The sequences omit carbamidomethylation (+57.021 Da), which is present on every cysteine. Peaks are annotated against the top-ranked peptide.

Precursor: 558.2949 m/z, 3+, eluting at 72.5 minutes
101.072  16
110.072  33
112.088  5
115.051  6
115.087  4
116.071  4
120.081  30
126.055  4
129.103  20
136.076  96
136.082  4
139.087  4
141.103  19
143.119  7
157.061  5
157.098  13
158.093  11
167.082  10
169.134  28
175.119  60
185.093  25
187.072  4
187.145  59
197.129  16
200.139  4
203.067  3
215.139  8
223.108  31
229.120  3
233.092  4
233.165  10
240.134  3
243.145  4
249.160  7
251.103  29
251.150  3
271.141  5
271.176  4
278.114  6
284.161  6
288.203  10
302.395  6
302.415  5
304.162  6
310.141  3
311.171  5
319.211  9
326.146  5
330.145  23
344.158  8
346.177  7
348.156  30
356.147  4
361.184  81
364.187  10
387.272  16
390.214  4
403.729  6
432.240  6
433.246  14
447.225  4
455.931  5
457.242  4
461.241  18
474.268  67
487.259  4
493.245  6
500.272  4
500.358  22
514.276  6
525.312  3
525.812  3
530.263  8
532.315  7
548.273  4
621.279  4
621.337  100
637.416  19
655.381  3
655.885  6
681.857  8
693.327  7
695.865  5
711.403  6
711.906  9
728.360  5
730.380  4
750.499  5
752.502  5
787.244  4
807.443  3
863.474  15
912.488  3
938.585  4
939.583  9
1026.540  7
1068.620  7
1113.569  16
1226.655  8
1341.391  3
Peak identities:
imm. R-NH3 112.088
imm. F 120.081
imm. Y 136.076
int. PS-CO 157.098
y1-NH3 158.093
int. PS-H2O 167.082
a2 169.134
y1 175.119
int. PS 185.093
int. GE 187.072
b2 197.129
int. SY-CO 223.108
int. SY-H2O 233.092
int. SY 251.103
b3 284.161
y2 304.162
y5^2 311.171
int. PSY-H2O 330.145
y3-NH3 344.158
int. SYL-H2O 346.177
int. PSY 348.156
y3 361.184
int. SYL 364.187
int. K(+114.04)F 390.214
y6^2 432.240
b4 447.225
y4-NH3 457.242
int. PSYL 461.241
y4 474.268
int. SYK(+114.04) 493.245
int. PSYLS 548.273
y5 621.337
y6 863.474
y7 1026.540
y8 1113.569
y9 1226.655
Sequence: VPSYLSYK(+114.04)FLGER
Posterior probability: 0.99
Modified residues: a diglycine remnant of ubiquitin on K8; Matched intensity: 61%; Cleavages seen: 11 of 12; Protein match: Frizzled-2 (FZD2, Q14332); Position in protein: 207-219; Protein's organism: Homo sapiens; Neutral mass: 1671.863 Da; Order not fixed by the main ion series: V1-P2

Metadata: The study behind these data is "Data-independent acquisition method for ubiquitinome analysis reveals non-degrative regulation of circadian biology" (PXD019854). Source species: Homo sapiens. The study develops a data-independent acquisition workflow for antibody-enriched diGly (ubiquitin remnant) peptides and applies it to TNF signaling and the circadian ubiquitinome in human cell lines. The protein sample was treated with trypsin for digestion. Peptides were fragmented with HCD and the spectra were recorded on Q Exactive.